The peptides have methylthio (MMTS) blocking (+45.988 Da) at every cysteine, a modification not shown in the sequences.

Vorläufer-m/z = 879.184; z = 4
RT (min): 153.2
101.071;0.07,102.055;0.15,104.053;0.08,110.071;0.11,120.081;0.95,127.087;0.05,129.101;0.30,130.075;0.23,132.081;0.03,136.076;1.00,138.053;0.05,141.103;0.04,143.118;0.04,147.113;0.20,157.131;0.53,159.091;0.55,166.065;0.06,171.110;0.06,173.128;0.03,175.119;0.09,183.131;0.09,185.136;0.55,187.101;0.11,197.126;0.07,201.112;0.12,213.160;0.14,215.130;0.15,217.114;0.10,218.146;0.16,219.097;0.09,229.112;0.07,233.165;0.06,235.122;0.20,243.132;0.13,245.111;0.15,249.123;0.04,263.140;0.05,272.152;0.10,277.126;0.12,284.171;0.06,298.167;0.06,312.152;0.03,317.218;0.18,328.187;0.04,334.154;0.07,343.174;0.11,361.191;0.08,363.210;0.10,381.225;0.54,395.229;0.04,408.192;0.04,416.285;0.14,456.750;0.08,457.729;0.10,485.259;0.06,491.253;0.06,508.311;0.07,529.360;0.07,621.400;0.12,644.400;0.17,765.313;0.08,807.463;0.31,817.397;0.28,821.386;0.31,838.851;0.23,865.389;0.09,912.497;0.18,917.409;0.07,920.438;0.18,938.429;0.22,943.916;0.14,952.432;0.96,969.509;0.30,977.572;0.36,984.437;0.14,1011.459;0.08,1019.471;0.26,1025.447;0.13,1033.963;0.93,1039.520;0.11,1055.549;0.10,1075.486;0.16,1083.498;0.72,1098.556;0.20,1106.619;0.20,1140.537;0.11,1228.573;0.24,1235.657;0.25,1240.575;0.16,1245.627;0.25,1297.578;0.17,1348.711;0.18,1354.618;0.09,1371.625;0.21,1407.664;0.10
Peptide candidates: {"VKPHEHVIDQGDDGDNFYVIEEGLYDIVVAK": "fairly confident, 90%"}
Bond coverage: 14 of 30
Protein: cAMP-dependent protein kinase type II regulatory subunit (PRKAR2A, A0A8V0Z8R3)
Protein positions: 157-187
Taxon: Gallus gallus
Precursor neutral mass: 3512.707 Da
Residues the ladder does not order: V1-D9, Q10-F17, D26-I27
Marked peaks: 147.113 y1 | 218.146 y2 | 317.218 y3 | 416.285 y4 | 644.400 y6 | 807.463 y7 | 977.572 y9 | 1106.619 y10 | 1235.657 y11 | 1348.711 y12 | 1055.549 b9 | 952.432 b17²⁺ | 1033.963 b18²⁺ | 1083.498 b19²⁺ | 1297.578 b23²⁺ | 865.389 b23³⁺ | 129.101 y1-H2O | 395.229 y7-H2O²⁺ | 943.916 b17-NH3²⁺ | 1025.447 b18-NH3²⁺ | 213.160 int VI | 243.132 int IE | 263.140 int YV | 328.187 int VID | 491.253 int YDIV | 101.071 immonium Q | 102.055 immonium E | 110.071 immonium H | 120.081 immonium F | 136.076 immonium Y

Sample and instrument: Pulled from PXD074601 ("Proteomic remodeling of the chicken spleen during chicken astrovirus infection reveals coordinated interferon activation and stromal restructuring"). In terms of species, the sample is from Gallus gallus. The protease here was trypsin. Which instrument? Q Exactive.